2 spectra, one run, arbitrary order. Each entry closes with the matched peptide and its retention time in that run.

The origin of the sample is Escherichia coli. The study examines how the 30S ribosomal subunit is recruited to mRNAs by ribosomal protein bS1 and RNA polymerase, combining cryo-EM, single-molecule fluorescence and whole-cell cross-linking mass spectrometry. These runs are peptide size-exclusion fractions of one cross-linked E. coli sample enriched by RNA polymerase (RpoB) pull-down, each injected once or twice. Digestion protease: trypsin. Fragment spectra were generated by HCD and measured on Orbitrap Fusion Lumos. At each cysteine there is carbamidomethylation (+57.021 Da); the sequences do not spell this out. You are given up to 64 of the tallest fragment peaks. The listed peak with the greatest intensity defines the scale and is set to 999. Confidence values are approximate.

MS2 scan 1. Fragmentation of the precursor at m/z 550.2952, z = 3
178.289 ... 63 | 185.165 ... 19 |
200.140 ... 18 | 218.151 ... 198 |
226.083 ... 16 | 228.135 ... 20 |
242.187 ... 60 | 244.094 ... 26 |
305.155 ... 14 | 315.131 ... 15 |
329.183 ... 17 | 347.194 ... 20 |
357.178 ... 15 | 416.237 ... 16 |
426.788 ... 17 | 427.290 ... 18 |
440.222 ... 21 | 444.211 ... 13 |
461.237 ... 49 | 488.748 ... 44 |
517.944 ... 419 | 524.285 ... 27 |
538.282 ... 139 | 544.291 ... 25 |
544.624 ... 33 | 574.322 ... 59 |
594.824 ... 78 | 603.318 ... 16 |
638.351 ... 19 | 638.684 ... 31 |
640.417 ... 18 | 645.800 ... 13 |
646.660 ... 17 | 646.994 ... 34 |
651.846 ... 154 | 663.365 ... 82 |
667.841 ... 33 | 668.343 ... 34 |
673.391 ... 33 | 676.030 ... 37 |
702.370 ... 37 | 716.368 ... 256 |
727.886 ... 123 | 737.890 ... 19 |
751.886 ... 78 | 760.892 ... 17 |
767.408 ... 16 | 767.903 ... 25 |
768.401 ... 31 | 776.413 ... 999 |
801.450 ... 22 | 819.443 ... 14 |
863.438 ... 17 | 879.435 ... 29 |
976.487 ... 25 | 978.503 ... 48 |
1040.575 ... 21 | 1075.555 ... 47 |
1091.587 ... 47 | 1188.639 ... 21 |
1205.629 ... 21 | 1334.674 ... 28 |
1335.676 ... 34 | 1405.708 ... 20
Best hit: PPEERPAAGAVINEAK, very strong
Matched peaks: 776.413 y15^2, 517.944 y15^3, 716.368 b14^2, 218.151 y2, 651.846 b13^2, 538.282 b11^2, 727.886 y14^2, 663.365 y13^2, 594.824 b12^2, 751.886 b15^2, 574.322 y5, 461.237 y4, 1075.555 b11, 488.748 b10^2, 673.391 y6, 544.624 precursor-NH3^3, 768.401 y15-NH3^2 isotope, 244.094 internal NE, 976.487 b10, 767.903 y15-NH3^2, 544.291 precursor-H2O^3, 801.450 y8, 1188.639 b12, 1040.575 y11, 228.135 internal IN, 347.194 y3, 200.140 y2-H2O, 329.183 y3-H2O, 226.083 internal NE-H2O, 767.408 y15-H2O^2, 315.131 internal NEA, 357.178 internal INE, 305.155 b5^2, 444.211 y4-NH3
Retention time: 40.4 min

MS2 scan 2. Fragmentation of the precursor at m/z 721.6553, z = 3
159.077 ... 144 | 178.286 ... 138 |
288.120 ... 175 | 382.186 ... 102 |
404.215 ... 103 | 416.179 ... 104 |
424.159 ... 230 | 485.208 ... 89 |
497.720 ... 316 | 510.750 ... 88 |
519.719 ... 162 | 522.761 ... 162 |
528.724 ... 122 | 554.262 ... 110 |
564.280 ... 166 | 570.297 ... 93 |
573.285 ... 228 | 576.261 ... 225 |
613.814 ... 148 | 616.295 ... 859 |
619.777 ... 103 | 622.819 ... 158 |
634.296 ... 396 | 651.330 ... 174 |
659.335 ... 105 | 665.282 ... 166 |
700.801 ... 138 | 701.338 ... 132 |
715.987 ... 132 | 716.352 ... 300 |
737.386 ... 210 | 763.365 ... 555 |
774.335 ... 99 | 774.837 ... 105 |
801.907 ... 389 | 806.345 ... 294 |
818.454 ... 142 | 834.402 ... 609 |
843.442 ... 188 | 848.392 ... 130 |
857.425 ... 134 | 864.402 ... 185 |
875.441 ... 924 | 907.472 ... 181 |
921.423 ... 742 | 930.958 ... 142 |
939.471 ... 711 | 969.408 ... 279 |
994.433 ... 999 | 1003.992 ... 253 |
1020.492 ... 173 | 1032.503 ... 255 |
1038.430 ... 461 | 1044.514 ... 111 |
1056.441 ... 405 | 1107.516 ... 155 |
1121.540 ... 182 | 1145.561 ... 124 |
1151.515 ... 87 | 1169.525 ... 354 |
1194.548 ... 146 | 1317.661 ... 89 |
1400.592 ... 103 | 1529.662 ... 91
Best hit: HGDNPLN[Deamidated]GYSICAFPDAADK, strong
Matched peaks: 994.433 y9, 616.295 y6, 834.402 y8, 763.365 y7, 1038.430 b10-H2O, 1056.441 b10, 634.296 b6, 1169.525 b11, 497.720 y9^2, 806.345 b8, 969.408 b9, 424.159 b4, 576.261 b11-H2O^2, 665.282 b12^2, 519.719 b10-H2O^2, 1107.516 y10, 1194.548 y11, 700.801 b13^2, 715.987 precursor-NH3^3, 528.724 b10^2, 554.262 y10^2, 774.837 b14^2 isotope, 1400.592 b13, 404.215 y4, 382.186 y7^2, 774.335 b14^2, 1529.662 y14, 485.208 b9^2, 1151.515 b11-H2O
Retention time: 67.0 min